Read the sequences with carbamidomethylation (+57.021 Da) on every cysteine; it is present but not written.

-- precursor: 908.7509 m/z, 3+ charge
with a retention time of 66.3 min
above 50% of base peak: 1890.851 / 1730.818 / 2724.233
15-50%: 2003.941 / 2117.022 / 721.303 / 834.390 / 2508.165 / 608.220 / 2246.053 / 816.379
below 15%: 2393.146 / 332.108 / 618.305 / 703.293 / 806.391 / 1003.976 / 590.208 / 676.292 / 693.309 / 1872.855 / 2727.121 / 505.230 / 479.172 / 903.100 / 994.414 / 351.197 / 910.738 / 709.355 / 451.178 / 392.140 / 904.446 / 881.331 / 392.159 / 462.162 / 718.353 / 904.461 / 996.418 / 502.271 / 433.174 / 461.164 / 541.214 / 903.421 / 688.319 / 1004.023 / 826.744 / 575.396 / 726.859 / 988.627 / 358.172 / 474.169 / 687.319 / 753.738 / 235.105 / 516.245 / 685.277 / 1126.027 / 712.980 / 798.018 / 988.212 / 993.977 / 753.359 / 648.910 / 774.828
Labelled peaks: [(904.446, "y7"), (502.271, "y8 2+ +V"), (709.355, "y12 2+"), (1730.818, "y15 +PES"), (1890.851, "y16 +C"), (2003.941, "y17 +I"), (2117.022, "y18 +L"), (2246.053, "y19 +E"), (2393.146, "y20 +F"), (2508.165, "y21 +D"), (332.108, "b3 +SED"), (479.172, "b4 +F"), (608.220, "b5 +E"), (721.303, "b6 +L"), (834.390, "b7 +I"), (994.414, "b8 +C"), (1872.855, "y16-H2O"), (993.977, "y17-NH3 2+"), (461.164, "b4-H2O"), (590.208, "b5-H2O"), (703.293, "b6-H2O"), (816.379, "b7-H2O"), (693.309, "a6"), (806.391, "a7"), (2724.233, "prec"), (505.230, "internal-DFEL"), (516.245, "internal-ELIC")]
Call: SEDFELICPESPDTTVKHTEFDK [0.90]
Intensity explained: 84%; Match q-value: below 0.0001; Measured neutral mass: 2723.231 Da; Order taken from the database: S1-E2, P9-S11, P12-T15, K17-K23

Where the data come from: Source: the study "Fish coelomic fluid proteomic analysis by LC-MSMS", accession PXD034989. Peptides were produced with trypsin as the protease. Spectra were acquired on timsTOF Pro.